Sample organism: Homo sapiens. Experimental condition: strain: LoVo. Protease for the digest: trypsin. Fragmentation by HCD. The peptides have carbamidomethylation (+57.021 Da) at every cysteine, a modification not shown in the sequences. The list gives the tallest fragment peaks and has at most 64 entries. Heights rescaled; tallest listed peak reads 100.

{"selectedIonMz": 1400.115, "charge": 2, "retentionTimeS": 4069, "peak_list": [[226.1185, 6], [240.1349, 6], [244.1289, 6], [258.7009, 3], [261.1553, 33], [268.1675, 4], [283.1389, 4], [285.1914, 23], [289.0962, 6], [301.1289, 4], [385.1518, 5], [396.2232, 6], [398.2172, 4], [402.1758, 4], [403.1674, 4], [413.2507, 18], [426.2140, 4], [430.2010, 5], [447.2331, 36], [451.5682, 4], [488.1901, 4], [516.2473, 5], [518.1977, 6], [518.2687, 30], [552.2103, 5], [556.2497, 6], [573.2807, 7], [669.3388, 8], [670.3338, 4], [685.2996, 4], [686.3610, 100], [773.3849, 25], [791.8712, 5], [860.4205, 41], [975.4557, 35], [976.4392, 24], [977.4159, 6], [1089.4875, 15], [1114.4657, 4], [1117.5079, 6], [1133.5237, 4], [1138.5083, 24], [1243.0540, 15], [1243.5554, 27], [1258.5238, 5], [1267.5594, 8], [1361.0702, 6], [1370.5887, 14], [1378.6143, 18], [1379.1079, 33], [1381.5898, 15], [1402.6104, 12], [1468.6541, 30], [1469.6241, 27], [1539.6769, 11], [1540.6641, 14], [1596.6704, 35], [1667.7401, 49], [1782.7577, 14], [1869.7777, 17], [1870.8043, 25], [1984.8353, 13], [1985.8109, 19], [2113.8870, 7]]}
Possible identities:
1. (+43.01)-IKQCLEDSDAGASNEYDSSPAAWNK (85%)
2. IK(+43.01)QCLEDSDAGASNEYDSSPAAWNK (10%)
The site of the modification is ambiguous.
Mods: carbamylation on the N-terminus; Explained intensity: 65%; Bonds covered: 21 of 24; Source protein: ATP-dependent DNA helicase Q1 (RECQL, P46063); Location: 46-70; Taxon: Homo sapiens
Peak labels (best match): 686.36 is b_5 | 1667.74 is y_16 | 860.42 is y_8 | 447.23 is y_3 | 975.46 is y_9 | 1596.67 is y_15 | 261.16 is y_2 | 518.27 is y_4 | 1468.65 is y_13 | 773.38 is y_7 | 1138.51 is y_10 | 285.19 is b_2 | 413.25 is b_3 | 1869.78 is y_18 | 1381.59 is y_12 | 1782.76 is y_17 | 1984.84 is y_19 | 1539.68 is y_14 | 1267.56 is y_11 | 669.34 is b_5-NH3 | 573.28 is b_4 | 2113.89 is b_19 | 556.25 is b_4-NH3 | 289.10 is int. QC | 240.13 is int. PAA | 244.13 is y_2-NH3 | 396.22 is b_3-NH3 | 430.20 is y_3-NH3 | 301.13 is int. WN | 1114.47 is b_9-H2O | 426.21 is int. PAAW | 268.17 is b_2-NH3